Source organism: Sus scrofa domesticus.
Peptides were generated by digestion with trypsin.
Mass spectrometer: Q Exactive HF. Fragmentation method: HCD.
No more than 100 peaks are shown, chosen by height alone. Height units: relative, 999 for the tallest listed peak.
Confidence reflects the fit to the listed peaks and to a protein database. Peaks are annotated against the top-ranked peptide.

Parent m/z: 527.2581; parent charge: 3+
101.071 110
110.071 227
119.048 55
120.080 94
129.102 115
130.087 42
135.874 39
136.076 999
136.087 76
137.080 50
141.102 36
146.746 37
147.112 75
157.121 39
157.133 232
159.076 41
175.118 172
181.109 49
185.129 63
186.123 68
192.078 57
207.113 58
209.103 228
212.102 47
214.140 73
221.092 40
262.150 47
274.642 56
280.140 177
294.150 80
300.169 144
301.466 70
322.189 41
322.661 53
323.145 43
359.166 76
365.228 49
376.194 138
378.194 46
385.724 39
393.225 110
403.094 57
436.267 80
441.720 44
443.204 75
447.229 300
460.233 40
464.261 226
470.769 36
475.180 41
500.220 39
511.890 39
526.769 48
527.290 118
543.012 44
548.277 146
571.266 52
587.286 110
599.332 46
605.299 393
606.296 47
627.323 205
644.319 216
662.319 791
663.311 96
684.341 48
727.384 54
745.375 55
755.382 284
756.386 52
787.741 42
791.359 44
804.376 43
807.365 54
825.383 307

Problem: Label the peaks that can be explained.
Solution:
immonium Q 101.071
immonium H 110.071
immonium Y 136.076
immonium Y M+1 137.080
a2 157.133
int(GT) 159.076
y1 175.118
int(AH-CO) 181.109
b2 185.129
int(AH) 209.103
int(YG) 221.092
y2 262.150
y5^2+ 274.642
int(AHA) 280.140
y6-H2O^2+ 294.150
int(IAH) 322.189
y7-H2O^2+ 322.661
y3-NH3 359.166
a4 365.228
y3 376.194
b7^2+ 378.194
b4 393.225
a5 436.267
int(AHAY) 443.204
y4 447.229
b5 464.261
y5 548.277
y6-H2O 587.286
a6 599.332
y6 605.299
y6 M+1 606.296
b6 627.323
y7 662.319
a7 727.384
b7 755.382
b7 M+1 756.386
y8-H2O 807.365
y8 825.383

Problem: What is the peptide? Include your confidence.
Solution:
1. AIAHAYQYGGTANSR (prob. 99%)

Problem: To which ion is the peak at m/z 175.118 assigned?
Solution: m/z 175.118 represents y1, namely the last residue (R), charge 1+.

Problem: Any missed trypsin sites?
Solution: No site was missed.